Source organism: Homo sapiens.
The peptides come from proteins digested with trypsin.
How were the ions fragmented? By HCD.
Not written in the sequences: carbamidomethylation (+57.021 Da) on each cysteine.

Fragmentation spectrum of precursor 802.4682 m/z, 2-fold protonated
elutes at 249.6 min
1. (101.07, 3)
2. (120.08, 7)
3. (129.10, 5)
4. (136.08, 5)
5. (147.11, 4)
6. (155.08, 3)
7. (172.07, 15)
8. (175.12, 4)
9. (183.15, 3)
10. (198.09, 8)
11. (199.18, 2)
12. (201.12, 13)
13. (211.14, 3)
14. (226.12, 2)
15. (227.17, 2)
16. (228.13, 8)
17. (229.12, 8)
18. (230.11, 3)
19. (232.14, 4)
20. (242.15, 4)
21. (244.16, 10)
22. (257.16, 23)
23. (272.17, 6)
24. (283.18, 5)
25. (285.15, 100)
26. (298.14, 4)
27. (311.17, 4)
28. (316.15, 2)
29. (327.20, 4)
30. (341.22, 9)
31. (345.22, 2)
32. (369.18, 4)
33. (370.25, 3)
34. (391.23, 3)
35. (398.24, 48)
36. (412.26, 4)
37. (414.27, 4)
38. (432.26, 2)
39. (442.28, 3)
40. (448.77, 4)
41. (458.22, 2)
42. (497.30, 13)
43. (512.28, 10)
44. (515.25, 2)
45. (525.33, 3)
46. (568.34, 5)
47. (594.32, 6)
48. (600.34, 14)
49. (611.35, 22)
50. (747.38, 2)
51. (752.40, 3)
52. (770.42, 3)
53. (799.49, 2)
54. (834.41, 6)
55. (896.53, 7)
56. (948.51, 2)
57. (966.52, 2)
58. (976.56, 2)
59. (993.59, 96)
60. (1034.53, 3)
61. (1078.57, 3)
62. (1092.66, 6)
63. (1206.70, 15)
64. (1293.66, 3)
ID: (carb)-GALINVPPPFLGLPR [0.99]
Matched intensity: 74%; Protein match: Valine--tRNA ligase (VARS1, P26640); Location: 619-633; Species: Homo sapiens
Ions assigned:
mz,ion
120.08,imm(F)
172.07,b2
175.12,y1
183.15,int(LP-28)
199.18,int(LI-28)
211.14,int(LP)
227.17,int(LI)
228.13,int(IN)
257.16,a3
272.17,y2
285.15,b3
311.17,int(NVP)
327.20,int(INV)
341.22,int(LIN)
370.25,a4
391.23,int(VPPP)
398.24,b4
412.26,int(ALIN)
442.28,y4
448.77,y8(2+)
497.30,y9(2+)
512.28,b5
594.32,b6-17
611.35,b6
799.49,y7
896.53,y8
976.56,y9-17
993.59,y9
1092.66,y10
1206.70,y11